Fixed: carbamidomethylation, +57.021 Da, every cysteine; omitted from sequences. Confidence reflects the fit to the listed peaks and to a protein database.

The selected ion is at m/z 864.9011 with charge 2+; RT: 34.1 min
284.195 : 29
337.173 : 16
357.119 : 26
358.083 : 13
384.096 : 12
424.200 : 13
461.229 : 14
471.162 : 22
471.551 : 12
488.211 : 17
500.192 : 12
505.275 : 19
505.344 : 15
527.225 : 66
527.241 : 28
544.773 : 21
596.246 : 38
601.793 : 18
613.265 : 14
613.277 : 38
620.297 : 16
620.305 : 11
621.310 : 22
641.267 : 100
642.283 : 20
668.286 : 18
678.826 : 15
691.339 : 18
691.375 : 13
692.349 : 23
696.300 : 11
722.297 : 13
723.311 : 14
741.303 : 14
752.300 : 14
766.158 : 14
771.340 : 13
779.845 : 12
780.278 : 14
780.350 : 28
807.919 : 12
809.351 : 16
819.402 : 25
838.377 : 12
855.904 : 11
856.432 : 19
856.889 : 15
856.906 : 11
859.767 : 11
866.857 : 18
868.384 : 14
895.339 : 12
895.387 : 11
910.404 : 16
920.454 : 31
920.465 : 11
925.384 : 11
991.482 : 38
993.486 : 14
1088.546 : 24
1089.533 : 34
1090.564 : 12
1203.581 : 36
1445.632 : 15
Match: AVIY(ph)NPATQADWTAK, confident
Modifications: phosphorylation on Y4
Formula: C75H114N19O26P
Monoisotopic mass: 1727.7920 Da
Mass error: -2.5 ppm
Matched intensity: 44%
Bond coverage: 10 of 14
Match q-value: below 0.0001
Protein: Myosin-10 (MYH10, P35580)
Position in protein: 19-33
Observed mass: 1727.788 Da
Order not shown by the fragments: A1-V2, W12-K15
Identified fragments:
b3	284.195
IY(ph)N internal	471.162
y4	505.275
b4	527.225
y10^2	544.773
y11^2	601.793
a5	613.277
y5	620.305
b5	641.267
y6	691.339
y12^2	723.311
y13-NH3^2	771.340
y13^2	779.845
b7	809.351
y7	819.402
parent-H2O^2	855.904
b8	910.404
y8	920.454
y9	991.482
y10	1088.546
y12	1445.632

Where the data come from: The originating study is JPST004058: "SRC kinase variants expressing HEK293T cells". The sample under study is from Homo sapiens. Sample details: strain: HEK293T; material: cell lysate; extract: TiO2 phosphopeptide enrichment. Protein cleavage by trypsin.